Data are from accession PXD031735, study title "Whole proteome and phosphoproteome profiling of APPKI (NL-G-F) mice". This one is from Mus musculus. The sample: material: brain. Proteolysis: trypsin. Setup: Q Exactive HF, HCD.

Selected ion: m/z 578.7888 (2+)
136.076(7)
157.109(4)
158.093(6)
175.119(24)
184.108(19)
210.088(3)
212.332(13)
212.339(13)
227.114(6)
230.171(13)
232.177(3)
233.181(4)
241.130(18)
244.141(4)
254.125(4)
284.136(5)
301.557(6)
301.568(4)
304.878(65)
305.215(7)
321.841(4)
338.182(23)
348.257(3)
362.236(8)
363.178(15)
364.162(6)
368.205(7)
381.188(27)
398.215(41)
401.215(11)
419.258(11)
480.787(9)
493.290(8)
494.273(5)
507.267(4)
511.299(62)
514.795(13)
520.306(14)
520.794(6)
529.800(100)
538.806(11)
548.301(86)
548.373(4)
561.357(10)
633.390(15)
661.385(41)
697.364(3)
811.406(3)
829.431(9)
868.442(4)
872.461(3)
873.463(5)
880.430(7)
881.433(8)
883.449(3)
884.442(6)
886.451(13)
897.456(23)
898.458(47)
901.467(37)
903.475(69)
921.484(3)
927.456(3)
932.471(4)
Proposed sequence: [TMTpro]-GGELPGS[Phospho]R 0.99
Mass error: +1.8 ppm
Explained intensity: 42%
Bonds covered: 5 of 7
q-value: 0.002
Protein's organism: Mus musculus
Peak labels:
157.109	y1-18
158.093	y1-17
175.119	y1
244.141	y2-98
305.215	cleaved tag
362.236	b1
398.215	y4-98
419.258	b2
511.299	y5-98
520.306	a3
529.800	parent-98^2
548.301	b3
633.390	a4
661.385	b4
697.364	y7-98